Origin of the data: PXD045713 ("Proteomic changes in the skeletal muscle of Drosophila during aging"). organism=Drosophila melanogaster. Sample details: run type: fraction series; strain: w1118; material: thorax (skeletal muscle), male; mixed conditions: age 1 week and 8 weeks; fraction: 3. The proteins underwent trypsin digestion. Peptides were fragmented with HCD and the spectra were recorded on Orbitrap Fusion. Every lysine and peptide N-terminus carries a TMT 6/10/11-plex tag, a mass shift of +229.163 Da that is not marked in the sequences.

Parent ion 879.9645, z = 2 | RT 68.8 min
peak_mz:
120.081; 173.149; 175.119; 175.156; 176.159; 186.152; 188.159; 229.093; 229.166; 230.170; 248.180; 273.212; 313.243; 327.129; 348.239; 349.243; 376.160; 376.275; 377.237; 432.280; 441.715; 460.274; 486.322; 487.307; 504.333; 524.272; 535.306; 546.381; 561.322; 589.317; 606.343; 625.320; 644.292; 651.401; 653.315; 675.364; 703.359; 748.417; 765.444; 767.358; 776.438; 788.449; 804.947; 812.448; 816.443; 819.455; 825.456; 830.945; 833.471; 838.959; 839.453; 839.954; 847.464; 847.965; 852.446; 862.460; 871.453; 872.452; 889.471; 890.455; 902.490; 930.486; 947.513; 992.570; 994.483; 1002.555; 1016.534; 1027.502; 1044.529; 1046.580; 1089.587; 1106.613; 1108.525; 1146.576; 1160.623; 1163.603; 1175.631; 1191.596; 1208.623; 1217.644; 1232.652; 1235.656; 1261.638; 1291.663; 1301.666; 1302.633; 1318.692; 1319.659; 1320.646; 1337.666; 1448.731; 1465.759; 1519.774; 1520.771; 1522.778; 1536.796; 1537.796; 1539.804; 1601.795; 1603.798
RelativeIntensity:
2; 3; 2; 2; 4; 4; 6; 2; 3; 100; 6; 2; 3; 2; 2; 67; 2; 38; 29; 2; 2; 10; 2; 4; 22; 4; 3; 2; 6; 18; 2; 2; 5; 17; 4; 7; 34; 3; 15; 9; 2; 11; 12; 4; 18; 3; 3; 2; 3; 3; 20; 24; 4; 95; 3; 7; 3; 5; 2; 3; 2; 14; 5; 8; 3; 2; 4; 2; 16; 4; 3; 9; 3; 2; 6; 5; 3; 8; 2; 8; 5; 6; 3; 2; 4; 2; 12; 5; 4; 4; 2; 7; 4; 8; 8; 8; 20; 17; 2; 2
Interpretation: FM[Oxidation]ENINNFQK
Estimated probability: 0.99
Calculated mass: 1757.9176 Da
Error: -1.8 ppm
Share of listed intensity explained: 66%
Bond coverage: 8 of 9
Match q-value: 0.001
Protein: Muscle-specific protein 20 (Mp20, P14318)
Location: 75-84
Measured neutral mass: 1757.914 Da
Fragment assignments: 120.081: imm(F) | 230.170: whole tag | 349.243: a1 | 376.160: internal NNF | 376.275: y1 | 377.237: b1 | 460.274: b2-CH4SO | 486.322: y2-H2O | 487.307: y2-NH3 | 504.333: y2 | 524.272: b2 | 589.317: b3-CH4SO | 625.320: a3 | 651.401: y3 | 653.315: b3 | 703.359: b4-CH4SO | 748.417: y4-NH3 | 765.444: y4 | 767.358: b4 | 816.443: b5-CH4SO | 847.965: precursor-CH4SO(2+) | 862.460: y5-NH3 | 871.453: precursor-NH3(2+) | 930.486: b6-CH4SO | 992.570: y6 | 994.483: b6 | 1044.529: b7-CH4SO | 1089.587: y7-NH3 | 1106.613: y7 | 1108.525: b7 | 1191.596: b8-CH4SO | 1217.644: y8-H2O | 1235.656: y8 | 1318.692: y9-CH4SO | 1319.659: b9-CH4SO